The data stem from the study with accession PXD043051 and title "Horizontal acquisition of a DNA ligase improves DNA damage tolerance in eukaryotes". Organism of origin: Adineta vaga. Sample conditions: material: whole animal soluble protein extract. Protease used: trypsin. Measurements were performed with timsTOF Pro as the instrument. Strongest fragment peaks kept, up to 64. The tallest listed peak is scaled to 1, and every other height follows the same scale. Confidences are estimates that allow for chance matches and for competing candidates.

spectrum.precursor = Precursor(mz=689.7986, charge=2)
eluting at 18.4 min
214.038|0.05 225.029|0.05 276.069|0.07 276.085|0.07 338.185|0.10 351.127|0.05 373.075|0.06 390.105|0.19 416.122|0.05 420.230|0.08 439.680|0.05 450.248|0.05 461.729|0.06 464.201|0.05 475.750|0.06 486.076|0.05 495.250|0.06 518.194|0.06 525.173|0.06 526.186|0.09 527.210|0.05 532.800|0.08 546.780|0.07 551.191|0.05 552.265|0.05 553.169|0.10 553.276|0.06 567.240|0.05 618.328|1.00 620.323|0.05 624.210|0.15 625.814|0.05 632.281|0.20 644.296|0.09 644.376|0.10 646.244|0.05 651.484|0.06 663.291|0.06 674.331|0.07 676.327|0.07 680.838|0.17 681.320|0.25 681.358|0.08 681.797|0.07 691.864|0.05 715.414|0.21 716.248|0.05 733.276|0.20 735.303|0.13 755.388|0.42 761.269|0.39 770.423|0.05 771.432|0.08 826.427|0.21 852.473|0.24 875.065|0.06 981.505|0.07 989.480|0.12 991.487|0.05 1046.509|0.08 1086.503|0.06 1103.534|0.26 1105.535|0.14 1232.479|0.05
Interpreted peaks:
420.230: y3
618.328: y5
755.388: y6
826.427: y7
989.480: y8
495.250: y8^2
1046.509: y9
1103.534: y10
552.265: y10^2
632.281: y11^2
276.069: b2
390.105: b4
553.169: b5
624.210: b6
761.269: b7
1232.479: b11
1086.503: y10-17
551.191: b10-18^2
525.173: a5
733.276: a7
Rank 1: DC(+57.02)GGYAHPTC(+57.02)LK [secure]
Mods: carbamidomethylation on C2 and carbamidomethylation on C10
Formula: C57H87N17O19S2
Mass error: +1.5 ppm
Matched intensity: 52%
Bonds covered: 9 of 11
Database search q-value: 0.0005